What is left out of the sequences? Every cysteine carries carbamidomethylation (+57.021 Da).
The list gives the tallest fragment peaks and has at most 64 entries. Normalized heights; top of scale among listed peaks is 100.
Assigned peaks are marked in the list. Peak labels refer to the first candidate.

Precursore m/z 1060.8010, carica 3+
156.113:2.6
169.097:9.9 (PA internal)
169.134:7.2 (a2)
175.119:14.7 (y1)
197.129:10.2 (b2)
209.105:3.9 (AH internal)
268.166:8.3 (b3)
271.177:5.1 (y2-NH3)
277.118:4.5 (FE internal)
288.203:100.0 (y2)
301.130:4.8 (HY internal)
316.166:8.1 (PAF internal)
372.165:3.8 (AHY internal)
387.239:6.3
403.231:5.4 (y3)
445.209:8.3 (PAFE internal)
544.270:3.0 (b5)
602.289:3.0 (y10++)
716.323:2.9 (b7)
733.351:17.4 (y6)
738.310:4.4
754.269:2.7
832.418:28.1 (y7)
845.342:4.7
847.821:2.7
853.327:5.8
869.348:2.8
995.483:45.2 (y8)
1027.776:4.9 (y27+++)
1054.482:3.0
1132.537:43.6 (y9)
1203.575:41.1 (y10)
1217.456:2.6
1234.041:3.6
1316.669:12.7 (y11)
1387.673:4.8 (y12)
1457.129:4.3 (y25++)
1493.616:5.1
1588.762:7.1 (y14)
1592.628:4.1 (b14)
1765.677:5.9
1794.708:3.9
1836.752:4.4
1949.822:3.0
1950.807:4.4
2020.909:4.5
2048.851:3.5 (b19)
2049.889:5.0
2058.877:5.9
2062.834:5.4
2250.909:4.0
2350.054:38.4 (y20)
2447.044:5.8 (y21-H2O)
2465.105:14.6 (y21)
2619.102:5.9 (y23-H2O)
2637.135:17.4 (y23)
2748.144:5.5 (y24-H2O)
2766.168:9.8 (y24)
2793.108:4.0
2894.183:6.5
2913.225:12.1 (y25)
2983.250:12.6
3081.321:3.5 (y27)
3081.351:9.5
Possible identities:
* VPAFEGDDGFCVFESNAIAHYVSNEDLR, carrying a sodium ion in place of a proton (+21.982 Da) at an undetermined site (confidence 90%)

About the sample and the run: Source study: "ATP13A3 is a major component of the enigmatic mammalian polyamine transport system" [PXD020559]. The origin of the sample is Cricetulus griseus. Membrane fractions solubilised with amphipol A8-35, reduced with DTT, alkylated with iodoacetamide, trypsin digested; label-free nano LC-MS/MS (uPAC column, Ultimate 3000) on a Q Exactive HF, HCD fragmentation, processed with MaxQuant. Experimental condition: strain: CHO cells; material: cells; extract: membrane fraction. Protein cleavage by trypsin. These spectra were measured on Q Exactive HF. Multiply charged fragments may be listed at their singly charged m/z, since the data were charge-deconvoluted.